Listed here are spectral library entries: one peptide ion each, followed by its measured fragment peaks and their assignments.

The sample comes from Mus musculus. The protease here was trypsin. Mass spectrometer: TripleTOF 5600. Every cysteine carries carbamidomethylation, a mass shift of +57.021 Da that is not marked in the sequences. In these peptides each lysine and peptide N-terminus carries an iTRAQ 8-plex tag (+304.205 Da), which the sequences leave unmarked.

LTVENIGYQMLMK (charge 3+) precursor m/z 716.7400
136.076: 976 "imm(Y)"
141.100: 140
143.099: 242
145.096: 114
147.105: 102
159.098: 134
160.093: 114
171.058: 127
175.118: 153
181.098: 127
193.093: 257
193.102: 154
201.181: 425
201.196: 102
203.183: 221
215.131: 114
217.138: 121
219.192: 503
221.091: 153 "internal-GY"
221.196: 143
226.083: 178
233.133: 140
255.091: 114
289.216: 185
292.134: 178
305.208: 360
390.300: 127 "a1+"
418.292: 758 "b1+"
451.299: 154
451.320: 786 "y1+"
501.333: 407 "b2-H2O+"
516.320: 102
519.343: 378 "b2+"
564.386: 102
582.355: 691 "y2+"
590.417: 156 "a3+"
600.381: 102
600.405: 220 "b3-H2O+"
617.413: 102
618.396: 103
618.411: 375 "b3+"
685.333: 160
695.440: 467 "y3+"
747.433: 259
747.453: 373 "b4+"
808.444: 102
826.464: 178
826.494: 143
833.492: 128
843.480: 191 "b5-H2O+"
861.496: 974 "b5+"
937.513: 102 "y5-NH3+"
946.595: 131
961.496: 125
974.577: 306 "b6+"
974.607: 191
1014.588: 134
1031.590: 999 "b7+"
1031.619: 501
1048.604: 169
1177.629: 102 "b8-NH3+"
1193.688: 102
1194.663: 293 "b8+"
1322.735: 114 "b9+"
Conf.: 99%

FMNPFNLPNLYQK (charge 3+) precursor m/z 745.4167
136.075: 54 "imm(Y)"
141.093: 54
141.105: 67
143.101: 51
147.107: 80
183.149: 210
201.183: 216
203.183: 54
211.144: 223
212.104: 170
214.117: 51
215.121: 61
219.194: 195
221.194: 57
282.183: 319
305.212: 135 "tag ion"
325.184: 127 "internal-NLP"
353.220: 115
359.172: 86 "internal-NPF"
424.256: 65
451.322: 395 "y1+"
452.267: 89
452.281: 210 "b1+"
473.346: 52
501.336: 105
558.354: 138
562.351: 105 "y2-NH3+"
564.400: 84
574.270: 64
579.372: 67 "y2+"
583.319: 179 "b2+"
651.420: 93
651.438: 196
651.456: 64
697.364: 641 "b3+"
697.391: 132
705.429: 93
742.428: 118 "y3+"
750.503: 181
774.437: 68
774.451: 213
792.440: 99
792.464: 188
821.549: 108
855.528: 57 "y4+"
873.514: 86
873.518: 156
891.523: 308
891.548: 189
941.502: 86 "b5+"
962.594: 57
989.608: 51
990.591: 110
990.599: 999
991.572: 91
1034.649: 51
1055.519: 92 "b6+"
1055.554: 99
1066.610: 99 "y6+"
1066.646: 99
1087.658: 100
1168.600: 95 "b7+"
1244.793: 51
1342.803: 105
Conf.: 99%

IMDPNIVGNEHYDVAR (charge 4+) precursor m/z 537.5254
104.052: 126 "imm(M)"
110.071: 341 "imm(H)"
136.074: 467 "imm(Y)"
139.085: 116
141.091: 210
141.103: 140
143.104: 196
145.103: 252
147.108: 197
153.109: 194
160.088: 382
167.081: 129
171.058: 151
175.118: 266 "y1+"
200.140: 154
201.183: 476
203.183: 207
212.103: 480 "internal-PN"
219.113: 136
219.191: 315
221.194: 189
246.155: 126 "y2+"
247.076: 129 "internal-MD"
267.112: 131
280.166: 227
304.223: 119
305.208: 271
305.221: 154
325.190: 126
345.225: 613 "y3+"
379.235: 122
390.299: 207 "a1+"
404.277: 155
418.293: 999 "b1+"
433.250: 130
434.254: 306
451.315: 470
451.333: 133
460.253: 260 "y4+"
549.331: 242 "b2+"
552.362: 249
581.307: 115
581.328: 115
623.316: 704 "y5+"
649.345: 158
650.348: 221
664.361: 743 "b3+"
664.384: 212
667.350: 140
668.330: 120
668.357: 239
760.376: 530 "y6+"
767.422: 204
815.333: 118
875.447: 202 "b5+"
875.473: 179
889.405: 142 "y7+"
889.432: 117
1003.459: 115 "y8+"
1060.478: 225 "y9+"
1060.485: 488
1060.511: 133
1159.543: 217 "y10+"
1159.563: 199
Conf.: 99%

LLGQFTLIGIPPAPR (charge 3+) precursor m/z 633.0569
140.081: 108
141.095: 221
143.101: 194
145.102: 172
159.098: 129
162.092: 108
201.180: 151
219.187: 108
231.114: 135
255.145: 194 "y2-NH3+"
266.147: 217 "internal-PPA"
272.169: 194 "y2+"
304.231: 200
311.172: 86
341.172: 86
342.151: 86
352.207: 172
381.216: 86
390.299: 86 "a1+"
404.280: 87
418.293: 519 "b1+"
418.310: 108
423.231: 108 "y4-NH3+"
428.217: 129
432.261: 130
436.273: 92
440.262: 286 "y4+"
451.311: 216
457.299: 87
477.284: 200
482.272: 135
503.384: 172 "a2+"
520.290: 221 "y5-NH3+"
531.373: 330 "b2+"
537.314: 999 "y5+"
546.352: 92
551.352: 86
552.365: 194
560.343: 135
564.400: 86
578.352: 173
588.397: 237 "b3+"
605.430: 86
650.402: 108 "y6+"
688.469: 108 "a4+"
691.424: 92
707.425: 719 "y7+"
716.441: 215
716.469: 394 "b4+"
740.409: 119
774.473: 108
820.503: 433 "y8+"
835.519: 87
863.524: 135 "b5+"
892.498: 130
918.557: 70
920.583: 131
933.560: 129
946.558: 108
946.562: 517 "b6-H2O+"
963.576: 108
964.570: 288 "b6+"
1077.660: 237 "b7+"
1247.765: 87 "b9+"
Conf.: 99%